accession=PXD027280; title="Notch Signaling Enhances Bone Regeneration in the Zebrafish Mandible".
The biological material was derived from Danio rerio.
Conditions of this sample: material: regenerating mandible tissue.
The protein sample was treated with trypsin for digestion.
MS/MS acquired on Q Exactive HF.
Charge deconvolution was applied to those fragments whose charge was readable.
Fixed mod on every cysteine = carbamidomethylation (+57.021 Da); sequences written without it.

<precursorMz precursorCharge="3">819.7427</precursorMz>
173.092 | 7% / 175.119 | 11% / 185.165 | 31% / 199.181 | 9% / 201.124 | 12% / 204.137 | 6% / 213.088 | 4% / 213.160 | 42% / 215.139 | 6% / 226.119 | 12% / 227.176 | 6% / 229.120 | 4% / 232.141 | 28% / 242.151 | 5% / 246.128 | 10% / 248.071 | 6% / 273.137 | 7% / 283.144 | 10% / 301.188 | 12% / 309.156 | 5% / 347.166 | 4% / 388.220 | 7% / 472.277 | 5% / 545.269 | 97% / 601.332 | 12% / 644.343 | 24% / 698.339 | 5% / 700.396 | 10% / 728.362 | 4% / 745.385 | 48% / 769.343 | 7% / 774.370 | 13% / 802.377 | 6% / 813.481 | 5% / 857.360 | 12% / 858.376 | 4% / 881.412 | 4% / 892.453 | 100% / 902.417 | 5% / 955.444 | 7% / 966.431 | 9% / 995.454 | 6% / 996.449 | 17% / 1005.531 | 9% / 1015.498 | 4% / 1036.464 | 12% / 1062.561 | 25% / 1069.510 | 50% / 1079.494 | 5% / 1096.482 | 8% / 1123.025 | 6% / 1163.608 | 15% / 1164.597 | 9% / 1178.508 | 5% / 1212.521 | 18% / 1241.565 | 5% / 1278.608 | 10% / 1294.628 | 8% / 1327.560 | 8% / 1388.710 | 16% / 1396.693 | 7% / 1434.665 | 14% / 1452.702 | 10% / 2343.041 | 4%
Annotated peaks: y1 (175.119), a2 (185.165), internal-TV (201.124), b2 (213.160), internal-PQ (226.119), y2 (232.141), y5^2 (273.137), y3 (347.166), y5 (545.269), y6 (644.343), b13^2 (698.339), y7-NH3 (728.362), y7 (745.385), y8 (892.453), y9 (1005.531), y10 (1062.561), b10 (1069.510), y11 (1163.608), b12 (1294.628), y13 (1388.710), b14-H2O (1434.665), b14 (1452.702)
Possible sequences: {"VLVNDGGHYNPQTGIFTVPTDGR": "high"}
Modifications: none | Chemical formula: C108H165N31O35 | Mass error: -0.9 ppm | Explained intensity: 64% | Backbone bonds with an ion: 12 of 22 | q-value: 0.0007 | Precursor neutral mass: 2456.206 Da | Order taken from the database: V1-L2, V3-N10, P11-Q12, P19-T20